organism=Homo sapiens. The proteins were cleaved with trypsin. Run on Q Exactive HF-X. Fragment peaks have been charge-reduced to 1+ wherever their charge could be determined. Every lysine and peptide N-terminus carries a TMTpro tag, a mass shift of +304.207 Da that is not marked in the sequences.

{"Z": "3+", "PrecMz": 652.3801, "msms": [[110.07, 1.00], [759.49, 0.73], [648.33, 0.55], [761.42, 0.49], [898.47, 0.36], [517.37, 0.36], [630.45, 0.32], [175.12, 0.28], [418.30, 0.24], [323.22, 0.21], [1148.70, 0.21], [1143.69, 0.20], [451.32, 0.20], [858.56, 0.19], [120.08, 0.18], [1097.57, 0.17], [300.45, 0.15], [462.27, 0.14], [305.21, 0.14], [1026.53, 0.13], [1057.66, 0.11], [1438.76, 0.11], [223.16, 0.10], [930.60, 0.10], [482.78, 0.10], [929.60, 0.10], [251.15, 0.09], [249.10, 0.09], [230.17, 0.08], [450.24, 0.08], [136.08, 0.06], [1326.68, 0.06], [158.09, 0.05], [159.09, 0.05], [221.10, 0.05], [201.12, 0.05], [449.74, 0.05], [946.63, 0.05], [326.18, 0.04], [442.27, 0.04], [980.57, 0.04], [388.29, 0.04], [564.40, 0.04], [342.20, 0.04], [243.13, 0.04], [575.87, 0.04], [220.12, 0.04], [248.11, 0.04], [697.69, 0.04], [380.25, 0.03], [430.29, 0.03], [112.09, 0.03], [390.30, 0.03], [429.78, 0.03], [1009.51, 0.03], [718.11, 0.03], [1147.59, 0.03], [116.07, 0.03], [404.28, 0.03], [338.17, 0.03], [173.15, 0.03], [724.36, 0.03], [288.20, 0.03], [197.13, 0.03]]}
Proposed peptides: {"LVLEVAQHLGESTVR": 0.99}
Mass error: +0.6 ppm | Explained intensity: 72% | Bonds covered: 11 of 14 | Neutral mass: 1954.118 Da
Identified fragments: 110.07 is immonium H | 759.49 is b4 | 648.33 is y6 | 761.42 is y7 | 898.47 is y8 | 517.37 is b2 | 630.45 is b3 | 175.12 is y1 | 418.30 is b1 | 858.56 is b5 | 1097.57 is y10 | 462.27 is y4 | 305.21 is tag ion | 1026.53 is y9 | 1057.66 is b7 | 1438.76 is y13 | 223.16 is int HL-CO | 930.60 is b6 13C | 929.60 is b6 | 251.15 is int HL | 450.24 is int AQHL | 158.09 is y1-NH3 | 201.12 is int TV | 449.74 is y8^2+ | 342.20 is int VLE | 243.13 is int LE | 112.09 is immonium R-NH3 | 390.30 is a1 | 1009.51 is y9-NH3